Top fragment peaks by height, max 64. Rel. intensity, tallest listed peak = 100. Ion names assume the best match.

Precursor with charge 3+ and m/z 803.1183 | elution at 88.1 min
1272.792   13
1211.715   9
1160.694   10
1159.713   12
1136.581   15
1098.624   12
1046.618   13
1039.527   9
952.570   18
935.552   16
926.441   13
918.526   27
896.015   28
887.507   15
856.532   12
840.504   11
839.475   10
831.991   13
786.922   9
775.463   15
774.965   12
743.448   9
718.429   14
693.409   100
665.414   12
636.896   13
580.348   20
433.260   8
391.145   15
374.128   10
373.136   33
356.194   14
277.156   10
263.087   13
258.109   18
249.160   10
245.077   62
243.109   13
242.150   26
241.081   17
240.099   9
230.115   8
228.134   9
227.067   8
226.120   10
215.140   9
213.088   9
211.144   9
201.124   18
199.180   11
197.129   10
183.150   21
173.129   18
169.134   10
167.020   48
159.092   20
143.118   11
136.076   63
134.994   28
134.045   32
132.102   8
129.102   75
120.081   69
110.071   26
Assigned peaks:
120.08 imm F
134.05 y(1)
136.08 imm Y
183.15 LP-CO internal
211.14 LP internal
226.12 PQ internal
228.13 LN internal
230.12 QE-CO internal
240.10 QE-H2O internal
242.15 QL internal
243.11 NQ internal
245.08 y(2)-H2O
249.16 a(2)
258.11 QE internal
263.09 y(2)
277.16 b(2)
356.19 LNQ internal
373.14 y(3)-H2O
391.15 y(3)
433.26 b(3)
580.35 b(9)²⁺
636.90 b(10)²⁺
665.41 a(5)
693.41 b(5)
718.43 b(11)²⁺
743.45 PQKIIY internal
774.97 b(12)²⁺
775.46 b(12)²⁺+i
831.99 b(13)²⁺
887.51 b(14)-NH3²⁺
896.02 b(14)²⁺
918.53 b(7)
952.57 b(15)²⁺
1046.62 b(8)
1159.71 b(9)
1272.79 b(10)
Interpretation: LYRFLPQKIIYLNQLLQED
Posterior probability: 99%
Modifications: none
Molecular formula: C114H179N27O30
Intensity explained: 63%
From protein: Proteasome activator complex subunit 2 (PSME2, Q9UL46)
Location: 32-50
Measured neutral mass: 2406.333 Da

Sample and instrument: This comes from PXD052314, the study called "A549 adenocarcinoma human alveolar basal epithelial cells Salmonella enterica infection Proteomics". Species in the dataset: Escherichia coli and Homo sapiens. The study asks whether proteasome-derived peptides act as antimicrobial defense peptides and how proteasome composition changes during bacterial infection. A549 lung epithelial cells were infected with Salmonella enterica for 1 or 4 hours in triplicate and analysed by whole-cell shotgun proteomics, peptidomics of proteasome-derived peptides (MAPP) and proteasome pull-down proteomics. Sample conditions: strain: A549; material: cells. Digestion enzyme: none used. Instrument used: Orbitrap Exploris 480. Fragmentation used: HCD.